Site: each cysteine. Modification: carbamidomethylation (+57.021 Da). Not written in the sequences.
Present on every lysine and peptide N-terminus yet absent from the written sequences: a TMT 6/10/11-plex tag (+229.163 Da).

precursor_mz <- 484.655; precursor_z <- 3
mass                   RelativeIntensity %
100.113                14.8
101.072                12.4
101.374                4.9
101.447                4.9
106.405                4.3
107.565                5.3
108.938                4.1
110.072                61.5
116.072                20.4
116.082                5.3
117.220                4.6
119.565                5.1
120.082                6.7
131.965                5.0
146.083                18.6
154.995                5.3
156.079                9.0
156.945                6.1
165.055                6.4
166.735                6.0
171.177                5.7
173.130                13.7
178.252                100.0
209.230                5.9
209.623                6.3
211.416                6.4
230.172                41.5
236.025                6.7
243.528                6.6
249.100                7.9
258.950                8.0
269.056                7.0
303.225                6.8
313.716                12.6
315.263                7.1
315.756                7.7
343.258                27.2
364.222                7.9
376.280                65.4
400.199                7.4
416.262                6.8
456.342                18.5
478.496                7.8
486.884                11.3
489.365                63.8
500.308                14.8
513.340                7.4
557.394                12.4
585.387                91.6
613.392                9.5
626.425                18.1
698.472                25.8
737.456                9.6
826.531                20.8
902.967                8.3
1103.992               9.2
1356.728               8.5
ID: LLEIQHLK
Reliability: confident, 99%
Mods: only the fixed ones
Chemical formula: C62[13C]8H120N14[15N]2O16
Calculated monoisotopic mass: 1450.9277 Da
Bonds covered: 7 of 7
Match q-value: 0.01
Taxon: Desulfitobacterium hafniense
Order not shown by the fragments: none
Peak assignments: 101.072 is immonium Q, 110.072 is immonium H, 230.172 is tag ion, 313.716 is y3++, 315.263 is a1, 343.258 is b1, 376.280 is y1, 456.342 is b2, 489.365 is y2, 557.394 is a3, 585.387 is b3, 626.425 is y3, 698.472 is b4, 737.456 is y4-NH3, 826.531 is b5

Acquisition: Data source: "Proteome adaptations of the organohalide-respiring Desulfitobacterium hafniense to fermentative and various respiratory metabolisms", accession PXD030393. The sample originates from Desulfitobacterium hafniense DCB-2. Experimental condition: strain: DCB-2; material: cells; extract: OFF-Gel peptide fraction; fraction: 10. The proteins underwent trypsin digestion. The spectra come from Orbitrap Fusion Lumos, and fragmentation was by HCD.